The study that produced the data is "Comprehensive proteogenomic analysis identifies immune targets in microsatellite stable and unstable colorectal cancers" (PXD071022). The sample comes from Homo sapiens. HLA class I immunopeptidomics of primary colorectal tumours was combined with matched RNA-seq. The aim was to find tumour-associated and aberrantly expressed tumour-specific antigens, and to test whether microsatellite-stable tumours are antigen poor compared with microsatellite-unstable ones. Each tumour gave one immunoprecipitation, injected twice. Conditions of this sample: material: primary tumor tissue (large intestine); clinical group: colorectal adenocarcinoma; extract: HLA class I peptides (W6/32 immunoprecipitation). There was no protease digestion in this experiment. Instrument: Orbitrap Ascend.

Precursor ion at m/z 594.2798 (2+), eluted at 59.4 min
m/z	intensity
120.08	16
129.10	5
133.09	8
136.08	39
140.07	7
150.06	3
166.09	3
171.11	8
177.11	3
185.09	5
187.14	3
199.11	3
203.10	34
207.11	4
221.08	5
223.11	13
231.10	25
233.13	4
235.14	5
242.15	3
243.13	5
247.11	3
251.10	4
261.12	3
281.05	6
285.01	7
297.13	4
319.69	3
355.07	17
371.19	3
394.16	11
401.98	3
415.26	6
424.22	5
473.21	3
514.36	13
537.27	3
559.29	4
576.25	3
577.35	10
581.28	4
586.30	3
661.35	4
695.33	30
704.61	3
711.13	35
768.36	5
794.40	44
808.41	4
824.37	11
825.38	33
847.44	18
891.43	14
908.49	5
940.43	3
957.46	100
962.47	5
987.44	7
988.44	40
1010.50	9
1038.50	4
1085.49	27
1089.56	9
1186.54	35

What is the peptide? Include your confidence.
TEYVNRQFM
Confidence: confident

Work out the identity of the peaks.
y7 at 957.46, y6 at 794.40, imm. Y at 136.08, a2 at 203.10, y5 at 695.33, b2 at 231.10, imm. F at 120.08, b7 at 891.43, b3 at 394.16, a8 at 1010.50, y2 at 297.13, b8 at 1038.50, y7-NH3 at 940.43, y1 at 150.06

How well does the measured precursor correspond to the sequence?
The calculated m/z comes out at 594.2793, for an error of +0.8 ppm.

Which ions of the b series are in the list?
b2, b3, b7 and b8.

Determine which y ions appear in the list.
y1, y2, y5, y6 and y7.

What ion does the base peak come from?
The peak at m/z 957.46 is assigned to y7, which represents the last 7 residues (YVNRQFM), charge 1+.